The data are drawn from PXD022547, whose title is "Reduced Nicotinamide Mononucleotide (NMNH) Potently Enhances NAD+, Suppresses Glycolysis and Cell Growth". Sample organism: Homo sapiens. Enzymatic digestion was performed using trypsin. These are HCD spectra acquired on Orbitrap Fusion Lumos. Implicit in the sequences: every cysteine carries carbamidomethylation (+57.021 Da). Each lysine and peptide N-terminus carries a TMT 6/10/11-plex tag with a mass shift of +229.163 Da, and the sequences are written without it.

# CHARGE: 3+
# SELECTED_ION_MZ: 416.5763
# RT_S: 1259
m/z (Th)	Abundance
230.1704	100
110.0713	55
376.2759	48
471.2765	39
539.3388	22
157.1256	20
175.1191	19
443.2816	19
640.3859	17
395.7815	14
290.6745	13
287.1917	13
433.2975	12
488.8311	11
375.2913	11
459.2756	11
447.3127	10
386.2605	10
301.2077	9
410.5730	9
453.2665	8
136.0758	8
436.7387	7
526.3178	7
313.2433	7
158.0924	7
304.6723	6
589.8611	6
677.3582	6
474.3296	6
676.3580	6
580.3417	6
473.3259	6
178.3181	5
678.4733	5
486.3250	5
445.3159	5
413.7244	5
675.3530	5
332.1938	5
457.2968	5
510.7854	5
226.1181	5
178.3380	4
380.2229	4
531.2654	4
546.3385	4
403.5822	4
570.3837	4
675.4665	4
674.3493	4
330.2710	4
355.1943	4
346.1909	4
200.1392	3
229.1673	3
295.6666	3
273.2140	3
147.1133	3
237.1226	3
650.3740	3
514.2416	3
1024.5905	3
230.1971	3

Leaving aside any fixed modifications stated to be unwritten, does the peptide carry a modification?
No reportable modification.

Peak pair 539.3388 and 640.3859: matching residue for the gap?
A difference of 101.0471 is observed; it matches threonine (T), residue mass 101.0477.

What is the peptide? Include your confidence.
GPSHTYK - confident, 98%

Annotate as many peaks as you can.
110.0713: Imm-H
136.0758: Imm-Y
230.1704: whole tag
287.1917: b(1)
295.6666: b(4)-H2O++
304.6723: b(4)++
346.1909: b(5)-H2O++
355.1943: b(5)++
376.2759: y(1)
380.2229: y(4)-H2O++
410.5730: parent-H2O+++
443.2816: a(3)
453.2665: b(3)-H2O
471.2765: b(3)
539.3388: y(2)
640.3859: y(3)

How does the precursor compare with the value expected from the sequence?
The m/z calculates to 416.5765, so the error is -0.4 ppm.

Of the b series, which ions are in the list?
b1, b3, b4 and b5.

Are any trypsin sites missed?
No missed cleavages.

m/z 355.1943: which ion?
m/z 355.1943 is assigned as b(5)++, that is, the first 5 residues (GPSHT), charge 2+.